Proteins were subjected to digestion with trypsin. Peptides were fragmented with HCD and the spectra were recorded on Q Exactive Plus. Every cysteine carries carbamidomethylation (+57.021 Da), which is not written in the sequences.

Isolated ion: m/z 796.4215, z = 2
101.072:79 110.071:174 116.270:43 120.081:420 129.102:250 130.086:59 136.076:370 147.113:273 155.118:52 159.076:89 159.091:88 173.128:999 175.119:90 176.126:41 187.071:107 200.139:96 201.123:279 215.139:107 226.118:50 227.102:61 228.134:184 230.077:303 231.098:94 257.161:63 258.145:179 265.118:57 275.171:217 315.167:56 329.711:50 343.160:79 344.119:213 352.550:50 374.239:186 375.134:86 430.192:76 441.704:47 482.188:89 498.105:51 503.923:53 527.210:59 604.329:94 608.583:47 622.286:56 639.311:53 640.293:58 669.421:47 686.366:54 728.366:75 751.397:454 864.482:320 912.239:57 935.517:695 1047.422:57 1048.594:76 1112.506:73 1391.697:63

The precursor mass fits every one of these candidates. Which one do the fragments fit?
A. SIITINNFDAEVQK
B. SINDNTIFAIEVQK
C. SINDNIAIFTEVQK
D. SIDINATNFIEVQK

Answer: C, SINDNIAIFTEVQK. Tally of matched b and y ions: 5 for A, 8 for B, 11 for C and 5 for D.

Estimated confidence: near certain
Ion assignments: immonium Q (101.07); immonium F (120.08); y1-H2O (129.10); y1-NH3 (130.09); y1 (147.11); a2 (173.13); internal IN-CO (200.14); b2 (201.12); internal IN (228.13); internal ND (230.08); internal TE (231.10); y2-H2O (257.16); y2-NH3 (258.15); y2 (275.17); b3 (315.17); internal IND (343.16); internal NDN (344.12); y3 (374.24); b4 (430.19); b5-NH3 (527.21); y5 (604.33); b6-H2O (639.31); b6-NH3 (640.29); y6 (751.40); y7 (864.48); y8 (935.52); y9 (1048.59)